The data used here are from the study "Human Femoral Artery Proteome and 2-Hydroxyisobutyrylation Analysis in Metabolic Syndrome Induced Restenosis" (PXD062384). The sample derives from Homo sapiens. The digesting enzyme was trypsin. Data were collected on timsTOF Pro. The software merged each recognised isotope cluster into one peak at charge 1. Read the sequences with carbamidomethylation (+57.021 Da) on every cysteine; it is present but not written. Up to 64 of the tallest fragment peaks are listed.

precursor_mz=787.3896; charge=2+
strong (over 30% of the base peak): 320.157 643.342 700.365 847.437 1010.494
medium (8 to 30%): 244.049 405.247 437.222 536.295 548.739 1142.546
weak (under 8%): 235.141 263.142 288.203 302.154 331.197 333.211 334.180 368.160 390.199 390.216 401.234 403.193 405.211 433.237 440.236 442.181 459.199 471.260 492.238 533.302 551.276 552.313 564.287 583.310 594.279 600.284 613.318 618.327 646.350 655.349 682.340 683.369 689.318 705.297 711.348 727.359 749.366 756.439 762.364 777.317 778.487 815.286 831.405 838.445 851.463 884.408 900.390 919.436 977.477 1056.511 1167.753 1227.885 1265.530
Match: VYGLMYFGPEELR - secure, 99%
Mods: none | Precursor mass error: -0.0 ppm | Bond coverage: 8 of 12 | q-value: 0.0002 | Stretches of unproven order: V1-Y2, P9-E11, L12-R13
Marked peaks: y2 (288.20); y5 (643.34); y6 (700.37); y7 (847.44); y8 (1010.49); b2 (263.14); b3 (320.16); b4 (433.24); b5 (564.29); b6 (727.36); y6-18 (682.34); b3-18 (302.15); a2 (235.14); a4 (405.25); a5 (536.30); internal YFG (368.16); internal MYF (442.18)